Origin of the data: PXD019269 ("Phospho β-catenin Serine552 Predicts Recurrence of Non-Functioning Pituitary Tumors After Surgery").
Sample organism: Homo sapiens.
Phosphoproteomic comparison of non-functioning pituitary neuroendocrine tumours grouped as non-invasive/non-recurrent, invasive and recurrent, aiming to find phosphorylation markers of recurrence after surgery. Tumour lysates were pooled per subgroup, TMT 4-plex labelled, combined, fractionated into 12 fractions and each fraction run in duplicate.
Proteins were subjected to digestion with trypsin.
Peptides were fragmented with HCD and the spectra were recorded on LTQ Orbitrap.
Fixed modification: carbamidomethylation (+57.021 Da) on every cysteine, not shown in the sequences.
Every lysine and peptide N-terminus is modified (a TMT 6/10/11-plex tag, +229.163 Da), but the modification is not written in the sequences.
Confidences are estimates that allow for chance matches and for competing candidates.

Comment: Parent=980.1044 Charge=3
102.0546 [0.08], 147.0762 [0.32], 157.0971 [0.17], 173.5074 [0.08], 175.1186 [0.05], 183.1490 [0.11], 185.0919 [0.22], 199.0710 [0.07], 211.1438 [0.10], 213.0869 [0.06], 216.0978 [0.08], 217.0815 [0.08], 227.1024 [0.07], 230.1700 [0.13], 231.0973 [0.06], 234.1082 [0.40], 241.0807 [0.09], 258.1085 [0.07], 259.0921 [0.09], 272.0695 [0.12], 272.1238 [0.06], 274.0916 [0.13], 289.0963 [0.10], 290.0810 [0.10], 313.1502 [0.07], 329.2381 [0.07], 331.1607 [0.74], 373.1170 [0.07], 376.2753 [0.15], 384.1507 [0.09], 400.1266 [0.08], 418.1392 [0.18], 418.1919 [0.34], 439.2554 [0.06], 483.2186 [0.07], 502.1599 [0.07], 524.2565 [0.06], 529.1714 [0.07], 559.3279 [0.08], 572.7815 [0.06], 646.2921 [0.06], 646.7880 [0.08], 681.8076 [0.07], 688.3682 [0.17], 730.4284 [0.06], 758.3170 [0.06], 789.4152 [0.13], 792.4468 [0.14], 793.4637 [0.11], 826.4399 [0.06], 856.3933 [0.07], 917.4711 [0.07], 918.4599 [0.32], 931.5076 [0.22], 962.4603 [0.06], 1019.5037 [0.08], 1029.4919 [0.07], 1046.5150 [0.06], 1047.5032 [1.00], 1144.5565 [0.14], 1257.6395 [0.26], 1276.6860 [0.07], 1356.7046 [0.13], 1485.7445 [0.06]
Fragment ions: 147.0762 y1; 234.1082 y2; 331.1607 y3; 418.1919 y4; 329.2381 b1; 559.3279 b3; 688.3682 b4; 789.4152 b5; 918.4599 b6; 1047.5032 b7; 1144.5565 b8; 1257.6395 b9; 1356.7046 b10; 1485.7445 b11; 216.0978 y2-H2O; 217.0815 y2-NH3; 313.1502 y3-H2O; 1029.4919 b7-H2O; 1019.5037 a7; 157.0971 SP-CO internal; 183.1490 PI-CO internal; 185.0919 SP internal; 211.1438 PI internal; 213.0869 TE-H2O internal; 227.1024 EP internal; 231.0973 TE internal; 241.0807 EE-H2O internal; 258.1085 QE internal; 259.0921 EE internal; 272.0695 EC-H2O internal; 272.1238 SPS internal; 289.0963 CQ internal; 290.0810 EC internal; 400.1266 ECQ-H2O internal; 418.1392 ECQ internal; 439.2554 EPIV internal; 102.0546 E immonium; 230.1700 whole tag
Likeliest peptide: VTEETEEPIVECQECETEVSPSQ
Estimated confidence: 0.99
Next best: nothing close
Mods: only the fixed ones
Molecular formula: C117[13C]4H193N28[15N]O51S2
Theoretical neutral mass: 2937.2946 Da
Mass error: -1.1 ppm
Matched intensity: 75%
Bond coverage: 14 of 22
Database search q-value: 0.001
Protein: TP53-binding protein 1 (TP53BP1, Q12888)
Taxon: Homo sapiens
Cleavage: one end was not made by the enzyme